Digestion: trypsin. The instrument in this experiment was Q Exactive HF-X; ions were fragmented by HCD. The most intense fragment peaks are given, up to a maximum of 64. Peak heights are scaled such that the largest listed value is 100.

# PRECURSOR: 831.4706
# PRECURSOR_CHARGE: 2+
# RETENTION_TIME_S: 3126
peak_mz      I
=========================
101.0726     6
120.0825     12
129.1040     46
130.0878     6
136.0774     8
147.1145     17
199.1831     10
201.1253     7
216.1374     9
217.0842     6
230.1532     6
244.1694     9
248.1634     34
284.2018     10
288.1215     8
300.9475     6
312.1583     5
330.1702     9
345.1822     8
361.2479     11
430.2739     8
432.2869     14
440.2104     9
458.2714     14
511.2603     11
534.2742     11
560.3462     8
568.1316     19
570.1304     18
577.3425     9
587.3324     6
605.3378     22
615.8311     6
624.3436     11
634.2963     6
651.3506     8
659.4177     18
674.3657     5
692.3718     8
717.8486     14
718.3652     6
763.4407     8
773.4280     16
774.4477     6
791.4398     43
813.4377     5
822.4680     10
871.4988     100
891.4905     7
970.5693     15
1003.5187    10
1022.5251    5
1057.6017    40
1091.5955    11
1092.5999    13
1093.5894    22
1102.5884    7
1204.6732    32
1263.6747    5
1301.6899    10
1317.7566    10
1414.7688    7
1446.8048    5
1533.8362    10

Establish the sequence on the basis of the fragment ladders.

For the precursor at m/z 831.4706 in charge state 2+, the neutral mass is 1660.927 Da.

y-ion series, C-terminus onward, starting at 19.018 (water plus a proton):
y1 147.1145: +128.0967 = K
y2 248.1634: +101.0489 = T
y3 361.2479: +113.0845 = L/I
y4 432.2869: +71.0390 = A
y5 560.3462: +128.0593 = Q
y6 659.4177: +99.0715 = V
y7 774.4477: +115.0300 = D
y8 871.4988: +97.0511 = P
y9 970.5693: +99.0705 = V
y10 1057.6017: +87.0324 = S
y11 1204.6732: +147.0715 = F
y12 1317.7566: +113.0834 = L/I
y13 1446.8048: +129.0482 = E
y14 1533.8362: +87.0314 = S
Intact peptide (MH+) less the final y ion: 128.10 = K

We read the b series from the N-terminus, starting from a proton (1.007):
b2 216.1374: +215.1301 = a gap that may be K + S (this step gives no order)
b3 345.1822: +129.0448 = E
b4 458.2714: +113.0892 = L/I
b5 605.3378: +147.0664 = F
b6 692.3718: +87.0340 = S
b7 791.4398: +99.0680 = V
b9 1003.5187: +212.0789 = a gap that may be D + P (this step gives no order)
b10 1102.5884: +99.0697 = V
b12 1301.6899: +199.1015 = a gap that may be A + Q (this step gives no order)
b13 1414.7688: +113.0789 = L/I
MH+ minus water minus the last b ion: 229.15 = a gap that may be K + T (this step gives no order)

With a calculated mass of 1660.904 Da, KSELFSVPDVQAITK is the matched peptide. Telling L from I takes more than these masses.

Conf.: 99%
Labelled peaks: 101.0726 is imm. Q; 120.0825 is imm. F; 129.1040 is y1-H2O; 130.0878 is y1-NH3; 147.1145 is y1; 216.1374 is b2; 217.0842 is int(SE); 230.1532 is y2-H2O; 248.1634 is y2; 312.1583 is int(VPD); 330.1702 is int(SEL); 345.1822 is b3; 361.2479 is y3; 430.2739 is a4; 432.2869 is y4; 458.2714 is b4; 511.2603 is int(PDVQA); 560.3462 is y5; 577.3425 is a5; 587.3324 is b5-H2O; 605.3378 is b5; 615.8311 is b11++; 624.3436 is int(PDVQAI); 651.3506 is b12++; 659.4177 is y6; 674.3657 is b6-H2O; 692.3718 is b6; 763.4407 is a7; 773.4280 is b7-H2O; 774.4477 is y7; 791.4398 is b7; 822.4680 is p-H2O++; 871.4988 is y8; 970.5693 is y9; 1003.5187 is b9; 1057.6017 is y10; 1102.5884 is b10; 1204.6732 is y11; 1301.6899 is b12; 1317.7566 is y12; 1414.7688 is b13; 1446.8048 is y13; 1533.8362 is y14